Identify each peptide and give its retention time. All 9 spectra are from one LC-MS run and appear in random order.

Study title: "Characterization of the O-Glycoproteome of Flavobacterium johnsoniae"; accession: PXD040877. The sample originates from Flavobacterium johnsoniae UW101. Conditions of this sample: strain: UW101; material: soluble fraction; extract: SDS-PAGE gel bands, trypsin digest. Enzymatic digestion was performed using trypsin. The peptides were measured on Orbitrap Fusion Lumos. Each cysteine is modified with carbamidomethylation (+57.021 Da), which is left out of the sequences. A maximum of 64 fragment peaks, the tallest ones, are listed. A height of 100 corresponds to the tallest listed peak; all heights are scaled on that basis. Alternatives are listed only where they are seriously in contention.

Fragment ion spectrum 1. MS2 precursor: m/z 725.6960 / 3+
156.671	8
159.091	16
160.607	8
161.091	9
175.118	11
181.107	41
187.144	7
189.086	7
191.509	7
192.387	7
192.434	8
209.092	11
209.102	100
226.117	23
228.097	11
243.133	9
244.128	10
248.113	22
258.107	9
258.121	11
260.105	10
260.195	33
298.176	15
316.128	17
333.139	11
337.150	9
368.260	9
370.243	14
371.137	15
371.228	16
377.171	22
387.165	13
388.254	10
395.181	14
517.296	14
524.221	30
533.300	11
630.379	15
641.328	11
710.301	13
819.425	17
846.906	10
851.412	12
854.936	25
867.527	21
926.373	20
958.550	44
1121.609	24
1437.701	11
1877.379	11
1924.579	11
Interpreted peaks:
209.102: b2
958.550: y9
181.107: a2
260.195: y2
524.221: b4
1121.609: y10
377.171: b3-H2O
926.373: b7
316.128: int WE
159.091: immonium W
371.228: y3-NH3
630.379: y5
395.181: b3
370.243: y3-H2O
517.296: y4
710.301: b5
387.165: int AWE
258.121: int AW
388.254: y3
244.128: int DK
258.107: int EQ
243.133: int LE
189.086: b3-H2O++
Possible identities:
1. HAWEWTDKYGGTILEQLK 99%
tR = 36.5 min

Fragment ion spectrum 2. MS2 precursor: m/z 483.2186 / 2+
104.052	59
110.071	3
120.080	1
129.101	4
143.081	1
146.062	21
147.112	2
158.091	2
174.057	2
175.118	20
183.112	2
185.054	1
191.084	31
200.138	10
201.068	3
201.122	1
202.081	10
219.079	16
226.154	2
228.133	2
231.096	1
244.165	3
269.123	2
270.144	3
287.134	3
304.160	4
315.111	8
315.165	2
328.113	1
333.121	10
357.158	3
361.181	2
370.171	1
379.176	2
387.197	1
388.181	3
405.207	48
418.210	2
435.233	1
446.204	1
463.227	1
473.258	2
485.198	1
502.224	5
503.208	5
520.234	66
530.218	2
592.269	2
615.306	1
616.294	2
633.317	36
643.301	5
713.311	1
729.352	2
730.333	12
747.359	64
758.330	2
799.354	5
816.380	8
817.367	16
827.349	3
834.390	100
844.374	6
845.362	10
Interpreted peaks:
834.390: y7
520.234: y4
747.359: y6
104.052: immonium M
405.207: y3
633.317: y5
191.084: a2
175.118: y1
219.079: b2
817.367: y7-NH3
730.333: y6-NH3
200.138: int NI-CO
333.121: b3
202.081: int SN
816.380: y7-H2O
315.111: b3-H2O
503.208: y4-NH3
502.224: y4-H2O
304.160: y2
287.134: y2-NH3
201.068: b2-H2O
388.181: y3-NH3
418.210: a4
228.133: int NI
158.091: y1-NH3
315.165: int SNI
729.352: y6-H2O
616.294: y5-NH3
231.096: int TE
615.306: y5-H2O
387.197: y3-H2O
446.204: b4
Possible identities:
1. MSNIDTER 99%
tR = 20.8 min

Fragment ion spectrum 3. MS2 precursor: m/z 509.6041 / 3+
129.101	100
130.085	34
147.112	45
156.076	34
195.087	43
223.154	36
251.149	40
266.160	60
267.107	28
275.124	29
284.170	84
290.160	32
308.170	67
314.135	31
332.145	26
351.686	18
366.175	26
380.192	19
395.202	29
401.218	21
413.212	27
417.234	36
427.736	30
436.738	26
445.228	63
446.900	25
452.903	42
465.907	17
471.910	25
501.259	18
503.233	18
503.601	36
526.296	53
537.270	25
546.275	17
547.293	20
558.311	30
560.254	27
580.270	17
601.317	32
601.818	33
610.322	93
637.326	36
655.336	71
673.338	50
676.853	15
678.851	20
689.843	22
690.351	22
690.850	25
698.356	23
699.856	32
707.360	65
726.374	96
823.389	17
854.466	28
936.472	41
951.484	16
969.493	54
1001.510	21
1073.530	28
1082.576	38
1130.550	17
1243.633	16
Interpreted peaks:
129.101: y1-H2O
726.374: y6
610.322: y10++
284.170: y2
655.336: y5
308.170: b3
707.360: y12++
445.228: b4
266.160: y2-H2O
969.493: y8
526.296: y4
673.338: b6
147.112: y1
195.087: int GH
452.903: y11+++
251.149: int HI
1082.576: y9
223.154: int HI-CO
417.234: a4
637.326: y5-H2O
503.601: p-H2O+++
130.085: y1-NH3
601.818: y10-H2O++ 13C
601.317: y10-H2O++
290.160: b3-H2O
558.311: b5
427.736: y7++
275.124: int HH
395.202: y3-H2O
854.466: y7
267.107: int EH
413.212: y3
436.738: b8++
332.145: int GHH
366.175: int HID
471.910: y12+++
690.850: b12++
698.356: y12-H2O++
401.218: b7++
1001.510: b9
678.851: y11++
380.192: int IEH
503.233: int HHID
501.259: b9++
1243.633: b11
951.484: y8-H2O
Possible identities:
1. IGHHIDKAEIEHK 99%
tR = 18.7 min

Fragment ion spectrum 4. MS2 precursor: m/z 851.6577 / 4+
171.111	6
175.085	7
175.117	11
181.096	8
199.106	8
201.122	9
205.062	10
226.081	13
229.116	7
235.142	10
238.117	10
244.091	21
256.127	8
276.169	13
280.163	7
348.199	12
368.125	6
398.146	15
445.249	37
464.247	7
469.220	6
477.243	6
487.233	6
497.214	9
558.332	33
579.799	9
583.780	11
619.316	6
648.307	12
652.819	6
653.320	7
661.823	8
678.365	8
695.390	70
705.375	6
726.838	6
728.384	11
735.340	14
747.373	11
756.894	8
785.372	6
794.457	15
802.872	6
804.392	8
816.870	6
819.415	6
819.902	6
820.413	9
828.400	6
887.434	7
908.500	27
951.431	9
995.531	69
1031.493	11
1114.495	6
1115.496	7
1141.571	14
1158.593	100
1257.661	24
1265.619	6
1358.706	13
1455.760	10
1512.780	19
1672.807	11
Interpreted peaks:
1158.593: y10
695.390: y6
995.531: y9
445.249: y4
558.332: y5
908.500: y8
1257.661: y11
244.091: b2
1512.780: y14
794.457: y7
735.340: b13++
1141.571: y10-NH3
276.169: int FK
226.081: b2-H2O
1358.706: y12
348.199: y6++
648.307: int PIHEGN
175.117: y1
1672.807: y15
583.780: b10++
728.384: y13++
1455.760: y13
205.062: int GM[Oxidation]
238.117: int GPT-H2O
201.122: int TV
579.799: y10++
756.894: y14++
661.823: b12++
199.106: int PT
678.365: y6-NH3
256.127: int GPT
181.096: int PT-H2O
653.320: b12-H2O++ 13C
368.125: int GM[Oxidation]Y
652.819: b12-H2O++
171.111: int LG
816.870: b14++
828.400: y15-NH3++
477.243: int PIHE
1265.619: b11
Possible identities:
1. ENFKPIHEGNVGM[Oxidation]YVCGPTVYSNVHLGNVR 99%
tR = 31.6 min

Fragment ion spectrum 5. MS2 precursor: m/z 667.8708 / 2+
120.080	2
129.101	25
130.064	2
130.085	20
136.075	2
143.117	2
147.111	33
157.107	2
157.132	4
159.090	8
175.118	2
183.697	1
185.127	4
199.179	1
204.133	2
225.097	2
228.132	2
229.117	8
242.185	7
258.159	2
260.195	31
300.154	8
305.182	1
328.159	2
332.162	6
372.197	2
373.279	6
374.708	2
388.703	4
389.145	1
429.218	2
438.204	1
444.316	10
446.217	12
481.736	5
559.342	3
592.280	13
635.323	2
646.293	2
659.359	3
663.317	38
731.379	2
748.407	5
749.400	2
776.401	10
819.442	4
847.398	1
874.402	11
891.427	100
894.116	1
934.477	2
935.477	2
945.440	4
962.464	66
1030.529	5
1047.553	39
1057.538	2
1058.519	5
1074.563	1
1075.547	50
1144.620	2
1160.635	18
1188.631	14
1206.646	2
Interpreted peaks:
891.427: b8
962.464: b9
1075.547: b10
1047.553: a10
663.317: b6
147.111: y1
260.195: y2
129.101: y1-H2O
130.085: y1-NH3
1160.635: a11
1188.631: b11
592.280: b5
446.217: b8++
874.402: b8-NH3
776.401: b7
444.316: y4
229.117: int ID
300.154: int AID
242.185: y2-H2O
373.279: y3
332.162: b6++
748.407: a7
1058.519: b10-NH3
481.736: b9++
388.703: b7++
945.440: b9-NH3
185.127: int AI
157.132: int AI-CO
659.359: p-NH3++
559.342: y5
136.075: immonium Y
1057.538: b10-H2O
646.293: b6-NH3
635.323: a6
372.197: b3
429.218: b4
Possible identities:
1. RNTGYAIDALLK 99%
tR = 31.3 min

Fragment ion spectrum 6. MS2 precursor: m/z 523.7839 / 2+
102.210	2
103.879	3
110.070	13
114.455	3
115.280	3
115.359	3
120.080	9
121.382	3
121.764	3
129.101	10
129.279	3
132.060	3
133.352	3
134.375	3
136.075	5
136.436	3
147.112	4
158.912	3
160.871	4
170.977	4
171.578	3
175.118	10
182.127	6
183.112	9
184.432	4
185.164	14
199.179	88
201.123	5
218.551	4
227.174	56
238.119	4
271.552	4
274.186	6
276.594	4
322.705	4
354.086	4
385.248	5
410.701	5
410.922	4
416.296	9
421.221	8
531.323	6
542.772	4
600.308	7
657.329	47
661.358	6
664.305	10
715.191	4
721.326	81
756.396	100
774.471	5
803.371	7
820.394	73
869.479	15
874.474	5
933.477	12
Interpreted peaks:
756.396: y7-CH4SO
199.179: a2
721.326: y6
820.394: y7
227.174: b2
657.329: y6-CH4SO
869.479: y8-CH4SO
933.477: y8
664.305: y5
175.118: y1
421.221: y3
803.371: y7-NH3
600.308: y5-CH4SO
274.186: y2
410.701: y7++
Possible identities:
1. ILVGNEM[Oxidation]VR 99%
tR = 29.0 min

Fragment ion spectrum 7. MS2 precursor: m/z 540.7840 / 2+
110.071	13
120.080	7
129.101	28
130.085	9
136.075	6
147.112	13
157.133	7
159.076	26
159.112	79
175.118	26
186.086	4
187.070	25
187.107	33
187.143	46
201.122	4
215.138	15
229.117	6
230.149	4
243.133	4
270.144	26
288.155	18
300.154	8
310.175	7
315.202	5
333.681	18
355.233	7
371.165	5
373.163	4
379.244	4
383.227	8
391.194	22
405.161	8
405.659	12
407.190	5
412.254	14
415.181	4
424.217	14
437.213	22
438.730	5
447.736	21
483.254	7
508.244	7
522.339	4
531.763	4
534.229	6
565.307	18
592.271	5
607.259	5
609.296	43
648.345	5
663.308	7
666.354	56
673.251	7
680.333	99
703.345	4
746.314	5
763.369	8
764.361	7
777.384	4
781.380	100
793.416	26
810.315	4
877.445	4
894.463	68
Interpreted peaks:
680.333: y6
159.112: a2
894.463: y8
187.143: int TI-CO
609.296: y5
187.107: b2
129.101: y1-H2O
270.144: b3-H2O
793.416: y7
447.736: y8++
288.155: b3
215.138: int TI
424.217: y3
147.112: y1
130.085: y1-NH3
383.227: b4-H2O
310.175: y2
663.308: y6-NH3
136.075: immonium Y
407.190: y3-NH3
438.730: y8-H2O++
371.165: int AGQN
592.271: y5-NH3
186.086: int GQ
877.445: y8-NH3
201.122: int VT
Possible identities:
1. SVTIAGQNYK 99%
Likely also present: DAIDTKFDR (2+), giving y1 175.118, b2 187.070, b3 300.154, b4 415.181, y3 437.213, y4 565.307, y5 666.354, y6 781.380
tR = 24.3 min

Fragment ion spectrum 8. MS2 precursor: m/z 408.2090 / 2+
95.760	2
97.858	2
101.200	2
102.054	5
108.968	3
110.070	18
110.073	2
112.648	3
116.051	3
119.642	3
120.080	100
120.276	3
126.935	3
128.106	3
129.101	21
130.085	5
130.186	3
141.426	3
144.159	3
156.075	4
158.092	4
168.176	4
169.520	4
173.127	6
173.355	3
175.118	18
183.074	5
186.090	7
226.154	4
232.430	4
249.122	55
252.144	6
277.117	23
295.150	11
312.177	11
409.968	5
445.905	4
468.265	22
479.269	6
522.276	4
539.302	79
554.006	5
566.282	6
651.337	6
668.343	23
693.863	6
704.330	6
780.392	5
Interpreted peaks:
120.080: immonium F
539.302: y5
249.122: a2
668.343: y6
277.117: b2
468.265: y4
175.118: y1
110.070: immonium H
295.150: y2-NH3
312.177: y2
102.054: immonium E
522.276: y5-NH3
158.092: y1-NH3
Possible identities:
1. FEAGVHR 99%
tR = 19.3 min

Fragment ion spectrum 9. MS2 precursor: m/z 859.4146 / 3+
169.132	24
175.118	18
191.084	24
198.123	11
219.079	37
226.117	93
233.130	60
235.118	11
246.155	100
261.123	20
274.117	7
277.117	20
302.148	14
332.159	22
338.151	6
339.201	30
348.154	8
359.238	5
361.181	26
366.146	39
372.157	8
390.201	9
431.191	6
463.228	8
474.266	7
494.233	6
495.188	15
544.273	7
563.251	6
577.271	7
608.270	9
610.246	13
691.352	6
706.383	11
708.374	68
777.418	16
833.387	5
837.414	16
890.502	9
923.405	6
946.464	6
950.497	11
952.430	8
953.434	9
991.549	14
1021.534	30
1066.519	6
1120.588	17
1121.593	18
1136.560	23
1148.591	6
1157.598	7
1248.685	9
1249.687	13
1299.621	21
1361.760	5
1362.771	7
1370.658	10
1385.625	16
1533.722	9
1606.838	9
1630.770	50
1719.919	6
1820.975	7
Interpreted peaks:
246.155: y2
226.117: int PQ
708.374: y6
1630.770: y14
366.146: b3
219.079: b2
339.201: int LPQ
1021.534: y9
361.181: y3
191.084: a2
1136.560: y10
332.159: int PYA
1299.621: y11
277.117: int FE
175.118: y1
837.414: y7
495.188: b4
302.148: b3-CH4SO
610.246: int PYAYD
950.497: y8
198.123: int PQ-CO
235.118: int PH
1370.658: y12
1533.722: y13
390.201: int FEL
608.270: b5
463.228: int PHID
348.154: int AFE
544.273: b5-CH4SO
474.266: y4
338.151: a3
691.352: y6-NH3
946.464: b8
431.191: b4-CH4SO
833.387: b7
Possible identities:
1. M[Oxidation]AFELPQLPYAYDALEPHIDAR 99%
Likely also present: M[Oxidation]IPTASHTLEDIKETLAAFEAIR (3+), giving b2 261.123, y3 359.238, y6 706.383, y7 777.418, y8 890.502, y9 991.549, y10 1120.588, y11 1248.685, y12 1361.760
tR = 43.7 min